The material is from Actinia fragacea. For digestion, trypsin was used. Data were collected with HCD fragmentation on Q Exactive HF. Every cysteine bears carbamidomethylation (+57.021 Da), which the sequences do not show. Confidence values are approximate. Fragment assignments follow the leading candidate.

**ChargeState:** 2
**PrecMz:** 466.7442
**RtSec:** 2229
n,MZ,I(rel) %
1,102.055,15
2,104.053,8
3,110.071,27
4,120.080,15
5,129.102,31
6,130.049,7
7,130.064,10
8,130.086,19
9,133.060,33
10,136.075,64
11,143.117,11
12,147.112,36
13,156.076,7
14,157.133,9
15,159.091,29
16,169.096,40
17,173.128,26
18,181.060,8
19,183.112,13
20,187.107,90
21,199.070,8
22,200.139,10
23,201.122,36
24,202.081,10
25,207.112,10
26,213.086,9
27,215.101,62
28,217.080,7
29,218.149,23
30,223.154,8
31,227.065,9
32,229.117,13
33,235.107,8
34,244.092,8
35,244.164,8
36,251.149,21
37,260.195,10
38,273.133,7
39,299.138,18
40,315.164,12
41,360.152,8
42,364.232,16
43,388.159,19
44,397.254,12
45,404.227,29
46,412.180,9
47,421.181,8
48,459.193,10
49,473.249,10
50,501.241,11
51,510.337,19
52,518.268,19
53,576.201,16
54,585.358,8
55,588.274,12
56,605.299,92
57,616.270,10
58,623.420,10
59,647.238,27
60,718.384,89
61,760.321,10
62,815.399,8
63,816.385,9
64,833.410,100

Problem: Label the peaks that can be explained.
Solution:
| m/z | ion |
|---|---|
| 147.112 | y1 |
| 218.149 | y2 |
| 404.227 | y3 |
| 518.268 | y4 |
| 605.299 | y5 |
| 718.384 | y6 |
| 833.410 | y7 |
| 215.101 | b2 |
| 129.102 | y1-H2O |
| 130.086 | y1-NH3 |
| 200.139 | y2-H2O |
| 201.122 | y2-NH3 |
| 501.241 | y4-NH3 |
| 588.274 | y5-NH3 |
| 815.399 | y7-H2O |
| 816.385 | y7-NH3 |
| 187.107 | a2 |
| 202.081 | int SN |
| 229.117 | int DI |
| 315.164 | int ISN |
| 388.159 | int SNW |
| 459.193 | int SNWA |
| 159.091 | imm. W |

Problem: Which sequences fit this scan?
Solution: {"VDISNWAK": "high"}

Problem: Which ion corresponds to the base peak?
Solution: The peak at m/z 833.410 is assigned to y7, which represents the last 7 residues (DISNWAK), charge 1+.

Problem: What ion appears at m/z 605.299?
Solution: m/z 605.299 is labelled y5, which refers to the last 5 residues (SNWAK), charge 1+.

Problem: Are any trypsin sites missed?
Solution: There are none.